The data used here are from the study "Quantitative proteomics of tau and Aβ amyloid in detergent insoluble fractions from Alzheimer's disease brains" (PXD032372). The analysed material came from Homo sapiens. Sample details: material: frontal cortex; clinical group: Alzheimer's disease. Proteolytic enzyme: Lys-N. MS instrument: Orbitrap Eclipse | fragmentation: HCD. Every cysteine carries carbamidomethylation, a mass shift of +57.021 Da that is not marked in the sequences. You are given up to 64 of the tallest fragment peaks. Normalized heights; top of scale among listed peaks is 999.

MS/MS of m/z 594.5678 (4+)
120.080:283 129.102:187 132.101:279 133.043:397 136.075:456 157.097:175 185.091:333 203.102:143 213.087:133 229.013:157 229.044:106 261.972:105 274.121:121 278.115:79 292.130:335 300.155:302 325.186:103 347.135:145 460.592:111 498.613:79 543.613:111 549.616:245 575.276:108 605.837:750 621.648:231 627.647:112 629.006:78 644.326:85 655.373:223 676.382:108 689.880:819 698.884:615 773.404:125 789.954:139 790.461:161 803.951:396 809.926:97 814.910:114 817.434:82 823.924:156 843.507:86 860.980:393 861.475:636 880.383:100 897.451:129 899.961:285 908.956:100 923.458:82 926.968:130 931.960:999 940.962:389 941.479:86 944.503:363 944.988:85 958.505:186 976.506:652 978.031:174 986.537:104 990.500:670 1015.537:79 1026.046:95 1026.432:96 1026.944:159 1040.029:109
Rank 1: KRPFERLPADVSPINYSLCL
Confidence: 90%
Could also be: none close
Modifications: only the fixed ones
Calculated monoisotopic mass: 2374.2467 Da
Backbone bonds with an ion: 8 of 19
Protein: Puromycin-sensitive aminopeptidase (NPEPPS, P55786)
Observed mass: 2374.242 Da
Order taken from the database: K1-D10, Y16-L18
Peak annotations:
b12-18^2: 689.880
b10^2: 605.837
b15^2 13C: 861.475
b12^2: 698.884
immonium Y: 136.075
immonium C(cam): 133.043
b14^2: 803.951
b15^2: 860.980
y2: 292.130
immonium F: 120.080
y1: 132.101
b11^2: 655.373
y2-18: 274.121
internal-PINYS: 575.276
internal-PIN: 325.186
b13^3: 498.613